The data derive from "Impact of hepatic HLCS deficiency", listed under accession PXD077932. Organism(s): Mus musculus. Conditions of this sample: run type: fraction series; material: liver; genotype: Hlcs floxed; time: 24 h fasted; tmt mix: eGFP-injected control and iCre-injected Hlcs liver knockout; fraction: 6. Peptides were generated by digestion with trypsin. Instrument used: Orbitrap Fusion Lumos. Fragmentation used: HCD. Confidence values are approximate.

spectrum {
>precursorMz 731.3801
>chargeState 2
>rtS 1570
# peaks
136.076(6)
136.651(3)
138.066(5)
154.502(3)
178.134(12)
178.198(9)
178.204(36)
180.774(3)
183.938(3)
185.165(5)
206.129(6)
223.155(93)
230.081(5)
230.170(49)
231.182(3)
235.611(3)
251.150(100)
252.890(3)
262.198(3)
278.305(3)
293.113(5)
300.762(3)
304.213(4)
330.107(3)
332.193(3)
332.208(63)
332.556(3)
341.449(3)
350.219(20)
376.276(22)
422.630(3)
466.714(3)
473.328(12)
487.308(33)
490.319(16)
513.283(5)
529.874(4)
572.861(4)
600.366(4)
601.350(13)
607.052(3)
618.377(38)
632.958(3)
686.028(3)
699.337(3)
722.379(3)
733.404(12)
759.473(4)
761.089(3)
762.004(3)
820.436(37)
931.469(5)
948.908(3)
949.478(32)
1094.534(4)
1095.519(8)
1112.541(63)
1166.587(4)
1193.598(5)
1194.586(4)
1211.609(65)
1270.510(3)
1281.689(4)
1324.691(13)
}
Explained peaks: 251.150 [b2], 223.155 [a2], 1211.609 [y8], 332.208 [b3-H2O], 1112.541 [y7], 230.170 [whole tag], 618.377 [y3], 820.436 [y5], 949.478 [y6], 376.276 [y1], 350.219 [b3], 490.319 [y2], 1324.691 [y9], 601.350 [y3-NH3], 733.404 [y4], 1095.519 [y7-NH3], 136.076 [imm. Y], 1193.598 [y8-H2O], 293.113 [YE internal], 513.283 [b4], 931.469 [y6-H2O], 600.366 [y3-H2O], 1094.534 [y7-H2O], 1194.586 [y8-NH3], 722.379 [precursor-H2O^2]
Best match: HLVYESDQNK[+229.1629] [confident]
Modified residues: a TMT 6/10/11-plex tag on K10
Elemental formula: C61[13C]4H101N16[15N]O21
Matched intensity: 76%
Backbone bonds with an ion: 9 of 9
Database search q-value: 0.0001
Source protein: Calumenin (Calu, O35887)
Residues: 272-281
Neutral mass: 1460.746 Da